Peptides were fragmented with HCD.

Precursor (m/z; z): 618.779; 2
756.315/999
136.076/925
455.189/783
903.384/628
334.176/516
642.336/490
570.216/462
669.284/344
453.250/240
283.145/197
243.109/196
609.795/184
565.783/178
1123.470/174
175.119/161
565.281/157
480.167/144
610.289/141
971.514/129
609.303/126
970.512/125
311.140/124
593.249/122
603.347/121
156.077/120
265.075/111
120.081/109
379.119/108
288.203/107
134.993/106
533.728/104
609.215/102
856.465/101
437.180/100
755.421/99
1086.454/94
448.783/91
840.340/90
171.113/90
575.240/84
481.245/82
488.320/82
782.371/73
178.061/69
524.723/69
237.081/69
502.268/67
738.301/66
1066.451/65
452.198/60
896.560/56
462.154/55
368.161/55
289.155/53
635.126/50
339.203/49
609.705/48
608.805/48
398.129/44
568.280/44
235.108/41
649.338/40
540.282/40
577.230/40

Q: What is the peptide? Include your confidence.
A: LGYFSVDPDSH (almost certain, 99%)

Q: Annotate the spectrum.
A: 120.081 -> immonium F, 136.076 -> immonium Y, 156.077 -> y1, 171.113 -> b2, 235.108 -> FS internal, 243.109 -> y2, 283.145 -> YF-CO internal, 311.140 -> YF internal, 334.176 -> b3, 368.161 -> GYF internal, 437.180 -> y4-H2O, 452.198 -> y8^2+, 453.250 -> a4, 455.189 -> y4, 481.245 -> b4, 524.723 -> y9-H2O^2+, 533.728 -> y9^2+, 540.282 -> a5, 568.280 -> b5, 570.216 -> y5, 649.338 -> b6-H2O, 669.284 -> y6, 738.301 -> y7-H2O, 756.315 -> y7, 782.371 -> b7, 903.384 -> y8, 1066.451 -> y9, 1123.470 -> y10

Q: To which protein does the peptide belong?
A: Glutamine--tRNA ligase (QARS1, P47897), residues 746 to 756.

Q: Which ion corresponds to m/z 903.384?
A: m/z 903.384 is labelled y8, which refers to the last 8 residues (FSVDPDSH), charge 1+.

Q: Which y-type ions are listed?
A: y1, y2, y4, y5, y6, y7, y8, y9 and y10.

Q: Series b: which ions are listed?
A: b2, b3, b4, b5 and b7.